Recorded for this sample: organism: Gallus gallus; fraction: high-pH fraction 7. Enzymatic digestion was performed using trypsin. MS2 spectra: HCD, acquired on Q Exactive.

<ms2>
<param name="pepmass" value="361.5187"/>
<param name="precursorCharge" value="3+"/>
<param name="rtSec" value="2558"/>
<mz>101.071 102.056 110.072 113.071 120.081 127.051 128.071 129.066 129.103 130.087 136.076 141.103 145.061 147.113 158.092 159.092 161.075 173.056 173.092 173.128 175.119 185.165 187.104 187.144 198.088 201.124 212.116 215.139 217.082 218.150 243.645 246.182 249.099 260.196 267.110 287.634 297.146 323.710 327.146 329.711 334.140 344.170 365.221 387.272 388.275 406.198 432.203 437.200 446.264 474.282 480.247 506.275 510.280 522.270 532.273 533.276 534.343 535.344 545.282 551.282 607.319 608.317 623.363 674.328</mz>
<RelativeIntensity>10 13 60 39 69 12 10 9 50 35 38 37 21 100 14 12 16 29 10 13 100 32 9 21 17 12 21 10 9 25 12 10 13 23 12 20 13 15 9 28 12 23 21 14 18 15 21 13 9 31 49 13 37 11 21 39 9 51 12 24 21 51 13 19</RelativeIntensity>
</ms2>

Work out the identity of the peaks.
- 102.06: E immonium
- 110.07: H immonium
- 158.09: y1-NH3
- 175.12: y1
- 187.14: a2
- 215.14: b2
- 406.20: y6++
- 432.20: y3
- 545.28: y4
- 674.33: y5

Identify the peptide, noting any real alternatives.
LTGHELPC(+57.02)R (almost certain, 99%)

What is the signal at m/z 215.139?
That's b2 at m/z 215.139, in other words the first 2 residues (LT), charge 1+.

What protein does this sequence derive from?
Surfeit locus protein 2 (SURF2, Q15527, Homo sapiens), residues 31 to 39; the same sequence is also encoded elsewhere (other genes: 17).

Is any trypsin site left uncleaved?
No, none.